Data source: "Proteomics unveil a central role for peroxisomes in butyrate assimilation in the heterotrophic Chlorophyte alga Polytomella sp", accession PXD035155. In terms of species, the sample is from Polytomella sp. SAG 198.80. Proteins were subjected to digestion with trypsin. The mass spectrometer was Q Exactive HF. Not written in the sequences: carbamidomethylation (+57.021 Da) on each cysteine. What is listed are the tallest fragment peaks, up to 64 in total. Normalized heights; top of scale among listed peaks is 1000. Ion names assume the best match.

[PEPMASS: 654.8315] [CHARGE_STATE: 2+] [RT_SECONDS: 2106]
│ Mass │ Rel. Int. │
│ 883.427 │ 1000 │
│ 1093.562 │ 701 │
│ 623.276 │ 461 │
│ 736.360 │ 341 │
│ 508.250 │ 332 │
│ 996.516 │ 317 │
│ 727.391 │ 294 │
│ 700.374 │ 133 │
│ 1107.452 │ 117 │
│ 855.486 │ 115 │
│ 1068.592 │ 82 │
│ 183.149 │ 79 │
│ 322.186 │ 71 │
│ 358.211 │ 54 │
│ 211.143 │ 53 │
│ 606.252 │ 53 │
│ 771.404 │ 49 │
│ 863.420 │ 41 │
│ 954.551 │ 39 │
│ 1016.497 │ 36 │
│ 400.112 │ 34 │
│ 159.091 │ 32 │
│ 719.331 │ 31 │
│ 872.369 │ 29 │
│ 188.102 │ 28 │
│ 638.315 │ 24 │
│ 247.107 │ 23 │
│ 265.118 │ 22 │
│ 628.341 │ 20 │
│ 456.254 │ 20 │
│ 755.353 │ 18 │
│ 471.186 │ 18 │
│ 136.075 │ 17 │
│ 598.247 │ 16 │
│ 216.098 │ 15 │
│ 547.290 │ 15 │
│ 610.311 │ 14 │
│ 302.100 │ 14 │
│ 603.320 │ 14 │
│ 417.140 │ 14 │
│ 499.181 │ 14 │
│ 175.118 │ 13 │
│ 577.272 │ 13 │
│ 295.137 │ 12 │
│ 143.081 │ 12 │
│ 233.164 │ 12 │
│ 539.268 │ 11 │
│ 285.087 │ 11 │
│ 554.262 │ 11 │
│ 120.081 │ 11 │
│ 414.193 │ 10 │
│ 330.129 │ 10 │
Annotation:
883.427: y7
1093.562: y9
623.276: y5
736.360: y6
508.250: y4
996.516: y8
183.149: internal PI-CO
322.186: y2
358.211: internal PIF
211.143: internal PI
606.252: y5-NH3
719.331: y6-NH3
188.102: a2
216.098: b2
547.290: y9++
302.100: internal DGE
175.118: y1
295.137: b3-H2O
120.081: Imm-F
Leading candidate: NTPIFIDGEFR (confidence 99%)
Elemental formula: C60H89N15O18
Calculated mass: 1307.6510 Da
Precursor error: -2.0 ppm
Cleavages seen: 8 of 10
Protein match: methylmalonate-semialdehyde dehydrogenase (CoA acylating) (PPAR00522_LOCUS416, A0A7S0UIT6)
Looks chimeric with: EYADDIWNVKPCRPVV (3+, m/z 654.32): y6 727.391, y7 855.486, y8 954.551, y9 1068.592